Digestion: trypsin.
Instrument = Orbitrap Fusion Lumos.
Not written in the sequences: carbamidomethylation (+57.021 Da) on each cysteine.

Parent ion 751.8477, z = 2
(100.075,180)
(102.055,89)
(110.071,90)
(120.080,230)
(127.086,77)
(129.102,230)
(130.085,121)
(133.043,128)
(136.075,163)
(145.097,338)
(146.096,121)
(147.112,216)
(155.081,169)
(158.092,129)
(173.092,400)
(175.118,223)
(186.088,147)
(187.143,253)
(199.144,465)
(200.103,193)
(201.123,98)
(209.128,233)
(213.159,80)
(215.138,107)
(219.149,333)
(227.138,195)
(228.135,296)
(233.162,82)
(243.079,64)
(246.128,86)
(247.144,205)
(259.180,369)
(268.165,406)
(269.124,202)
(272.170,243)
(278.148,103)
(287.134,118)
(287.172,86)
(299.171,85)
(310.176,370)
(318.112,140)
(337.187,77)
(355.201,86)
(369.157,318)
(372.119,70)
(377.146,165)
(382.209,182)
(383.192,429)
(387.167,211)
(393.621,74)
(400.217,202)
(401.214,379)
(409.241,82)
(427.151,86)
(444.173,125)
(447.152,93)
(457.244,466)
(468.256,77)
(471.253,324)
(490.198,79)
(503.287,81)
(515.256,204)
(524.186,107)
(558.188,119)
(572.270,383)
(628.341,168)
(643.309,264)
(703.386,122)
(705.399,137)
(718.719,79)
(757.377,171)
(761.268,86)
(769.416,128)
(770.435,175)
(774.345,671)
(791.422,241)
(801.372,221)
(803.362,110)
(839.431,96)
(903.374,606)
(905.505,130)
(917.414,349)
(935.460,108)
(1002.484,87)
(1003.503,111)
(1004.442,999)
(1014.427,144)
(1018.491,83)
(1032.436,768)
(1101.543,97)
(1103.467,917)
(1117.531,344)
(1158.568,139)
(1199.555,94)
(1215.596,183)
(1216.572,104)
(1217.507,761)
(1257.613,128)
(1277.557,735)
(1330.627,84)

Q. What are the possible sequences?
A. ATLNAEEMADFYK
Certainty: 99%

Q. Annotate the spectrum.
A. 102.06: imm(E) | 120.08: imm(F) | 129.10: y1-H2O | 130.09: y1-NH3 | 136.08: imm(Y) | 145.10: a2 | 147.11: y1 | 155.08: b2-H2O | 173.09: b2 | 268.17: b3-H2O | 299.17: internal LNA | 310.18: y2 | 318.11: internal MAD | 382.21: b4-H2O | 383.19: b4-NH3 | 400.22: b4 | 444.17: internal NAEE | 447.15: internal EMAD | 457.24: y3 | 471.25: b5 | 572.27: y4 | 643.31: y5 | 774.35: y6 | 903.37: y7 | 1014.43: y8-H2O | 1032.44: y8 | 1103.47: y9 | 1217.51: y10

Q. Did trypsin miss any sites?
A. It has none.